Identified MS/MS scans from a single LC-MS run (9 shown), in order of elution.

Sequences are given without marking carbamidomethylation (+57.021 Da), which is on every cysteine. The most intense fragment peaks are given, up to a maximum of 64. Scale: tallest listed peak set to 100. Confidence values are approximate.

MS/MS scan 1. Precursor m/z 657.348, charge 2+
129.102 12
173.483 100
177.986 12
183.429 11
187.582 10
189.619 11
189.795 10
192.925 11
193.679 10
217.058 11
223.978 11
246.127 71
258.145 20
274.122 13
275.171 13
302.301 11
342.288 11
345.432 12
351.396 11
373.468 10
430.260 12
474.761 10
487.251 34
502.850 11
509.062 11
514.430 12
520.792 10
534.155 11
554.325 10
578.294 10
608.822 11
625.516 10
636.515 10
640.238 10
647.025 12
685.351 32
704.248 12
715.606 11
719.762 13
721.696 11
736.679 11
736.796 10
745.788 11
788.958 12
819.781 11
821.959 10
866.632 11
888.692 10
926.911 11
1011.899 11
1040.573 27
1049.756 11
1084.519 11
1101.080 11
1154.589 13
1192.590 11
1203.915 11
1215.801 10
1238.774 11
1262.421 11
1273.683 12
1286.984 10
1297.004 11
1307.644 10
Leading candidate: CILNKPTPDQK [probable]
Mods: only the fixed ones
Cleavages seen: 4 of 10
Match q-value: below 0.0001
Order taken from the database: C1-I2, L3-K5, P6-T7, P8-D9, Q10-K11
Explained peaks: 275.171 (y2); 487.251 (y4); 685.351 (y6); 1040.573 (y9); 520.792 (y9²⁺); 274.122 (b2); 129.102 (y1-H2O); 258.145 (y2-NH3); 246.127 (a2)

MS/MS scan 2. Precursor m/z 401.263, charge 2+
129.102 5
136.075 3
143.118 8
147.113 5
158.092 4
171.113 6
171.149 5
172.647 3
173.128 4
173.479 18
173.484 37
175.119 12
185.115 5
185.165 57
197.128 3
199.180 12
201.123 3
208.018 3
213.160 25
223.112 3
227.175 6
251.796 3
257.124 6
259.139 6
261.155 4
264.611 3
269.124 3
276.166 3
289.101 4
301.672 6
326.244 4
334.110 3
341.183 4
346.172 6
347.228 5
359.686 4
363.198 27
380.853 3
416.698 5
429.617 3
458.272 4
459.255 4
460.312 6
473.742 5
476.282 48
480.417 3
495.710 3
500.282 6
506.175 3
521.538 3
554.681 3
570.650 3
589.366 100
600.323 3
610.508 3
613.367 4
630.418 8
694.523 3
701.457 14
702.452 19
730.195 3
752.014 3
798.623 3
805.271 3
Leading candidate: VLILSTR [secure]
Mods: none
Cleavages seen: 6 of 6
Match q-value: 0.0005
Order taken from the database: none
Explained peaks: 175.119 (y1); 276.166 (y2); 363.198 (y3); 476.282 (y4); 589.366 (y5); 702.452 (y6); 213.160 (b2); 326.244 (b3); 158.092 (y1-NH3); 259.139 (y2-NH3); 346.172 (y3-NH3); 458.272 (y4-H2O); 459.255 (y4-NH3); 185.165 (a2); 173.128 (internal LS-CO); 199.180 (internal LI-CO); 201.123 (internal LS); 227.175 (internal LI)

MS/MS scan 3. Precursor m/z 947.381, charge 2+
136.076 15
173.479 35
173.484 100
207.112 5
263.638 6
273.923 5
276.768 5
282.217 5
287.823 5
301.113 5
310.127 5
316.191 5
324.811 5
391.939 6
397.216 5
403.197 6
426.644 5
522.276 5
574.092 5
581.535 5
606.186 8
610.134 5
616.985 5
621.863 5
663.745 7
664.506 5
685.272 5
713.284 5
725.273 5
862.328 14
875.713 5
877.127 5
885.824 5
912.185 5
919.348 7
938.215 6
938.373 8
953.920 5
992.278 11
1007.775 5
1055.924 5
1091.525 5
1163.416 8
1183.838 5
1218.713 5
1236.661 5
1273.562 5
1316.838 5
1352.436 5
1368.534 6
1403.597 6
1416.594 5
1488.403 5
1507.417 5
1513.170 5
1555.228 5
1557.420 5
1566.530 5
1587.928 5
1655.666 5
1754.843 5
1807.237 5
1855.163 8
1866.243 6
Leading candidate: GLYSFYEDGHTECCR [probable]
Mods: only the fixed ones
Cleavages seen: 5 of 14
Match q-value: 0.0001
Order taken from the database: G1-F5, E7-D8, T11-R15
Explained peaks: 725.273 (y5); 862.328 (y6); 919.348 (y7); 1163.416 (y9); 663.745 (y10²⁺); 403.197 (b4-H2O); 938.373 (precursor-H2O²⁺); 136.076 (Imm-Y)

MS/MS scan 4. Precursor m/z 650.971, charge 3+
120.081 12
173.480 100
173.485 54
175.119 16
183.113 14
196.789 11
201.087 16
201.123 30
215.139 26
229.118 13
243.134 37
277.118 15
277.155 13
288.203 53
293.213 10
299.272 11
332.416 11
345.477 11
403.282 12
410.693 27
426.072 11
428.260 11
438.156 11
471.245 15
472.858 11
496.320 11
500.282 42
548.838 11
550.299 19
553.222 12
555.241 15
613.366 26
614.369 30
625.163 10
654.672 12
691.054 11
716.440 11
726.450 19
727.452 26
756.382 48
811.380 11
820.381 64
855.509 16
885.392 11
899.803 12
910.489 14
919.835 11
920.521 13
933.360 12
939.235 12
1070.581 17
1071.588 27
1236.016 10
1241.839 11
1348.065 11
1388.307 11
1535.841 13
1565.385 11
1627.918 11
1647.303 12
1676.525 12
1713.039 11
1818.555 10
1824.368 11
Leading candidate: LEIDLAEAEM[Oxidation]PGLM[Oxidation]ACR [probable]
Mods: oxidation on M10 and oxidation on M14
Cleavages seen: 5 of 16
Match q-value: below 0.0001
Order taken from the database: L1-E2, I3-D4, L5-M10, P11-L13, M14-C16
Explained peaks: 175.119 (y1); 553.222 (y4); 277.118 (y4²⁺); 820.381 (y7); 410.693 (y7²⁺); 243.134 (b2); 471.245 (b4); 756.382 (y7-CH4SO); 215.139 (a2)
Probable co-eluting peptide: EVTDQLLPDLR (2+, m/z 649.85): 229.118 (b2); 288.203 (y2); 500.282 (y4); 613.366 (y5); 726.450 (y6); 1070.581 (y9)

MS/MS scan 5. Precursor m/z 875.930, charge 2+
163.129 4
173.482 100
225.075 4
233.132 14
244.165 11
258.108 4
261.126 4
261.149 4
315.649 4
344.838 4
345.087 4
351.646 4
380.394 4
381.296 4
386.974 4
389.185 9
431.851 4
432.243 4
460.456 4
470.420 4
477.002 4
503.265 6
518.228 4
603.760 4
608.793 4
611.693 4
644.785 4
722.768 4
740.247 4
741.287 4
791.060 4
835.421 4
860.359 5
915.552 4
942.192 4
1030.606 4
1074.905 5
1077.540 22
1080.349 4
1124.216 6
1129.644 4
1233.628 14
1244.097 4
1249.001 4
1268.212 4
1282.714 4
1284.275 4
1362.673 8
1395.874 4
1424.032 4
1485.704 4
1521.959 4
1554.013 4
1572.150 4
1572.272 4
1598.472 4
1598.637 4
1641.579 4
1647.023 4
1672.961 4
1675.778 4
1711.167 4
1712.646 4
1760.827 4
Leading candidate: M[Oxidation]LQEGVSLSTWCVPK [probable]
Mods: oxidation on M1
Cleavages seen: 6 of 14
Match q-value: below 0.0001
Order taken from the database: M1-L2, G5-V6, S7-W11, C12-V13, P14-K15
Explained peaks: 244.165 (y2); 503.265 (y4); 1077.540 (y9); 1233.628 (y11); 1362.673 (y12); 261.126 (b2); 389.185 (b3); 518.228 (b4); 233.132 (a2)

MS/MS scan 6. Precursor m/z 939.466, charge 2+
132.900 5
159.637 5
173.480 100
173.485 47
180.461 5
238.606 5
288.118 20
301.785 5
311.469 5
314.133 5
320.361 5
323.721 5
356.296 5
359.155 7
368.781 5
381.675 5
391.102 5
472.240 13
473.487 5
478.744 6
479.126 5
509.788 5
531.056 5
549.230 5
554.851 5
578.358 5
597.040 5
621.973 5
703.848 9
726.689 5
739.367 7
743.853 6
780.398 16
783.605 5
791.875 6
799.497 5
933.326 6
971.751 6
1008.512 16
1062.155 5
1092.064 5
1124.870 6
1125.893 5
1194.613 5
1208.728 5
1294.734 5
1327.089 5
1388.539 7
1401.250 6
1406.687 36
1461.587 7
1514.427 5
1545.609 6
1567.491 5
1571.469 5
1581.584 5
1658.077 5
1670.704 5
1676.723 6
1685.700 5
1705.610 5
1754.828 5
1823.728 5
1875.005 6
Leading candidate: TADLAPDSVLDAATGAYAR [probable]
Mods: none
Cleavages seen: 6 of 18
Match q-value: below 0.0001
Order taken from the database: T1-D3, P6-D7, S8-V9, L10-D11, A12-R19
Explained peaks: 780.398 (y8); 1008.512 (y10); 1194.613 (y12); 1406.687 (y14); 703.848 (y14²⁺); 739.367 (y15²⁺); 288.118 (b3); 472.240 (b5); 359.155 (internal DAAT)

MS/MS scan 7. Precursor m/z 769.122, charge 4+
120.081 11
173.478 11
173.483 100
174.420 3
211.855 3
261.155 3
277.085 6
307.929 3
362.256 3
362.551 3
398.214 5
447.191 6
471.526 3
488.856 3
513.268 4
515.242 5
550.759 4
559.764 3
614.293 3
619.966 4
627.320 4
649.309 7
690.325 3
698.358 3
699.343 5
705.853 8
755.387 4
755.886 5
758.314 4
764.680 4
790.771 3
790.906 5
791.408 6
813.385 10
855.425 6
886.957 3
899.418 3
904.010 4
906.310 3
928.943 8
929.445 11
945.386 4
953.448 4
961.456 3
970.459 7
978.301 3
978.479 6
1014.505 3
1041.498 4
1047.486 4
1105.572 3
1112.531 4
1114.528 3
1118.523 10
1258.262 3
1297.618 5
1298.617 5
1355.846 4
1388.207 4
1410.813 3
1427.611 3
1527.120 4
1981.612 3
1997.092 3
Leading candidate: RQGLGDADFSAVM[Oxidation]EAVLGQAAAEATEAHNK [secure]
Mods: oxidation on M13
Cleavages seen: 18 of 29
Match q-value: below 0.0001
Order taken from the database: R1-D6, F9-S10, G18-Q19, E23-A24, T25-A27, N29-K30
Explained peaks: 261.155 (y2); 398.214 (y3); 699.343 (y6); 899.418 (y8); 970.459 (y9); 1041.498 (y10); 1112.531 (y11); 1297.618 (y13); 649.309 (y13²⁺); 705.853 (y14²⁺); 755.387 (y15²⁺); 790.906 (y16²⁺); 855.425 (y17²⁺); 928.943 (y18²⁺); 978.479 (y19²⁺); 627.320 (b6); 698.358 (b7); 813.385 (b8); 1047.486 (b10); 1118.523 (b11); 559.764 (b11²⁺); 515.242 (b10-H2O²⁺); 550.759 (b11-H2O²⁺); 447.191 (internal AVM[Oxidation]E); 120.081 (Imm-F); 755.886 (y15²⁺ iso1); 791.408 (y16²⁺ iso1); 929.445 (y18²⁺ iso1); 1298.617 (y13 iso1)

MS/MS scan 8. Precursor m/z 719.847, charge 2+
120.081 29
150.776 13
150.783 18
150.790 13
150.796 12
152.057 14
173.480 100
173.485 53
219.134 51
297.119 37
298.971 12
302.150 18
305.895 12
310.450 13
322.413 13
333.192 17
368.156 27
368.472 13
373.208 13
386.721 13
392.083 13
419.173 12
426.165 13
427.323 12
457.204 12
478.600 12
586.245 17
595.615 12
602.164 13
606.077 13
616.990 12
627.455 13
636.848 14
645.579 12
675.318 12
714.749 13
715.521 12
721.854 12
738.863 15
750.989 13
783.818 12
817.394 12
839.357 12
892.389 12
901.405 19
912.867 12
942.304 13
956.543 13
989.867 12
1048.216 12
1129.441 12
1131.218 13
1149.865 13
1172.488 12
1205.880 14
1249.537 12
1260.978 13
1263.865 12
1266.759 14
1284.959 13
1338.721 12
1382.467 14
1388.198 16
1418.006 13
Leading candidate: EGQAAEPFAFTASL [probable]
Mods: none
Cleavages seen: 4 of 13
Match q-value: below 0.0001
Order taken from the database: E1-A5, P7-A9, F10-A12, S13-L14
Explained peaks: 219.134 (y2); 457.204 (b5); 586.245 (b6); 901.405 (b9); 373.208 (y4-H2O); 297.119 (b3-H2O); 368.156 (b4-H2O); 120.081 (Imm-F)

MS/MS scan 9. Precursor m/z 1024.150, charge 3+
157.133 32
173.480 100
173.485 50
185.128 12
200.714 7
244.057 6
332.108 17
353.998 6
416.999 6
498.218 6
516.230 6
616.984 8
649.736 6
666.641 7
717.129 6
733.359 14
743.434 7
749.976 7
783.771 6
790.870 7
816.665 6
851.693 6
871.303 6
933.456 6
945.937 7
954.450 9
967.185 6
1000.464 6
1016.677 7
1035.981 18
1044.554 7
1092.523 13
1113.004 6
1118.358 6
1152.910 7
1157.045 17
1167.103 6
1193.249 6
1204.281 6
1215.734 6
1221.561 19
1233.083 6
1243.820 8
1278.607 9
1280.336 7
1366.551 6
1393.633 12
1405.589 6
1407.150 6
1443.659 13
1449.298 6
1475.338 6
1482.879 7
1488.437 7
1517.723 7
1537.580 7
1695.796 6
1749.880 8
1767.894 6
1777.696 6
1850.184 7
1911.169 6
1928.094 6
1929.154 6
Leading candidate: ALTDDLEELYQQADPEKDNLCLYGTR [probable]
Mods: only the fixed ones
Cleavages seen: 10 of 25
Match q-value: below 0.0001
Order taken from the database: T3-D5, Q11-A13, P15-R26
Explained peaks: 733.359 (y12²⁺); 790.870 (y13²⁺); 954.450 (y16²⁺); 1035.981 (y17²⁺); 1092.523 (y18²⁺); 1157.045 (y19²⁺); 1221.561 (y20²⁺); 1443.659 (y24²⁺); 1000.464 (y25³⁺); 185.128 (b2); 516.230 (b5); 945.937 (y16-NH3²⁺); 498.218 (b5-H2O); 157.133 (a2); 332.108 (internal TDD)

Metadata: The material is from Chlamydomonas reinhardtii. Soluble secretome of mating Chlamydomonas reinhardtii gametes (plus and minus mixed) was analysed to find proteases and cleaved extracellular matrix proteins such as pherophorins. Proteins were fractionated by SDS-PAGE gel slices and identified by LC-MS/MS. Runs are replicate secretome preparations without a comparison between conditions. Experimental condition: material: soluble secretome of mating gametes; extract: SDS-PAGE gel slice, tryptic digest. The protease here was trypsin. Fragmentation by HCD; spectra measured on Orbitrap Fusion.